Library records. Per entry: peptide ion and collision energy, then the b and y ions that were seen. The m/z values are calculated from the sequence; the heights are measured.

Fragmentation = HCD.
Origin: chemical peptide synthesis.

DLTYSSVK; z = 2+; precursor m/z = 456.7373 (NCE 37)
(147.1128;78) <y1>
(229.1183;44) <b2>
(246.1812;45) <y2>
(330.1660;7) <b3>
(333.2133;50) <y3>
(420.2453;100) <y4>
(583.3086;55) <y5>
(684.3563;89) <y6>

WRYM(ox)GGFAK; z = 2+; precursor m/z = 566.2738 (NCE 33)
(147.1128;100) <y1>
(218.1499;63) <y2>
(343.1877;13) <b2>
(365.2183;9) <y3>
(384.1683;10) <b6^2+>
(422.2398;5) <y4>
(457.7025;3) <b7^2+>
(479.2613;21) <y5>
(506.2510;3) <b3>
(653.2864;8) <b4>
(767.3293;43) <b6>
(789.3600;6) <y7>
(914.3978;50) <b7>
(985.4349;33) <b8>

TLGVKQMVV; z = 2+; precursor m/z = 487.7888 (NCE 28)
(118.0863;35) <y1>
(215.1390;43) <b2>
(217.1547;15) <y2>
(272.1605;12) <b3>
(314.1949;6) <b6^2+>
(371.2289;19) <b4>
(379.7151;5) <b7^2+>
(476.2537;3) <y4>
(499.3239;4) <b5>
(604.3487;15) <y5>
(627.3824;27) <b6>
(703.4171;4) <y6>
(758.4229;100) <b7>
(760.4386;64) <y7>
(857.4913;28) <b8>

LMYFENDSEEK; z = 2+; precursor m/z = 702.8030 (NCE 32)
(147.1128;23) <y1>
(245.1318;68) <b2>
(276.1554;12) <y2>
(405.1980;6) <y3>
(408.1952;13) <b3>
(492.2300;32) <y4>
(499.2091;3) <y8^2+>
(607.2570;12) <y5>
(721.2999;40) <y6>
(850.3425;67) <y7>
(997.4109;90) <y8>
(1160.4742;100) <y9>
(1291.5148;14) <y10>

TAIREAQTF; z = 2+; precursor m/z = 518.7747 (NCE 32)
(166.0863;52) <y1>
(173.0921;25) <b2>
(267.1339;43) <y2>
(286.1761;1) <b3>
(321.6821;2) <b6^2+>
(385.7114;6) <b7^2+>
(395.1925;1) <y3>
(436.2352;5) <b8^2+>
(442.2773;7) <b4>
(571.3198;9) <b5>
(642.3569;37) <b6>
(751.3734;10) <y6>
(770.4155;100) <b7>
(864.4574;24) <y7>
(871.4632;25) <b8>
(935.4945;4) <y8>

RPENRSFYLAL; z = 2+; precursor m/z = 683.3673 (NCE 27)
(132.1019;20) <y1>
(203.1390;44) <y2>
(254.1611;26) <b2>
(370.6935;14) <b6^2+>
(383.2037;54) <b3>
(525.7594;27) <b8^2+>
(582.3015;46) <b9^2+>
(617.8200;100) <b10^2+>
(626.3548;14) <y5>
(653.3478;18) <b5>
(983.5309;57) <y8>
(1112.5735;25) <y9>
(1209.6262;88) <y10>

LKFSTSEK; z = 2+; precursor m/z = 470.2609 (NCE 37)
(147.1128;15) <y1>
(242.1863;10) <b2>
(276.1554;10) <y2>
(363.1874;22) <y3>
(389.2547;5) <b3>
(413.7189;10) <y7^2+>
(464.2351;19) <y4>
(551.2672;33) <y5>
(698.3356;100) <y6>
(826.4305;14) <y7>

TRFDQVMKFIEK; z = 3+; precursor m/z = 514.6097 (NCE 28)
(147.1128;63) <y1>
(276.1554;16) <y2>
(324.6586;22) <b5^2+>
(332.7050;8) <y5^2+>
(374.1928;10) <b6^2+>
(389.2395;11) <y3>
(398.2253;25) <y6^2+>
(447.7595;12) <y7^2+>
(511.7888;19) <y8^2+>
(520.2514;60) <b4>
(536.3079;45) <y4>
(577.2948;40) <b9^2+>
(633.8368;17) <b10^2+>
(642.8365;8) <y10^2+>
(648.3100;100) <b5>
(664.4028;54) <y5>
(698.3581;37) <b11^2+>
(747.3784;81) <b6>
(795.4433;79) <y6>
(878.4189;65) <b7>
(894.5117;11) <y7>
(1006.5139;12) <b8>